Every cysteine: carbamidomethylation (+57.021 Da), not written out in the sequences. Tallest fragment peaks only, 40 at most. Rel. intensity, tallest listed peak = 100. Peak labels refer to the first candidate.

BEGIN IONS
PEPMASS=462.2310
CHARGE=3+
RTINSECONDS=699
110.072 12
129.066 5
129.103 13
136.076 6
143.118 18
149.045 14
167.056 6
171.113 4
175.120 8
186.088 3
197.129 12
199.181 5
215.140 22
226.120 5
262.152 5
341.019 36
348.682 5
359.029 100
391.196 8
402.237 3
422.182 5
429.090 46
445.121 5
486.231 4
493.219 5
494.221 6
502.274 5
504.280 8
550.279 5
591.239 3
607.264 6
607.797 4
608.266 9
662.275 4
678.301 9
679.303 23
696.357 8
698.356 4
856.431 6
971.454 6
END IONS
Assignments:
a(2) 143.118
H immonium 110.072
y(4) 504.280
y(1) 175.120
y(3) 391.196
y(8) 856.431
y(9) 971.454
y(10)++ 550.279
y(6) 698.356
y(9)++ 486.231
y(11)++ 607.797
b(2) 171.113
Matches:
1) AVDKDGTGHLSER (firm)
Modified residues: none
Formula: C56H93N19O22
Theoretical neutral mass: 1383.6743 Da
Explained intensity: 19%
Bonds covered: 8 of 12
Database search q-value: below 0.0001
Protein's organism: Gibberella zeae
Measured neutral mass: 1383.671 Da
Further peaks fit a co-eluting peptide: EIANACSR (2+, m/z 460.72): y(2) 262.152, y(3) 422.182, y(4) 493.219, y(5) 607.264, y(6) 678.301

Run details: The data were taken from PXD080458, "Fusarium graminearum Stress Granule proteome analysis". Source species: Fusarium graminearum. Sample conditions: extract: stress granule-enriched fraction. Cleaved with trypsin. MS instrument: Q Exactive.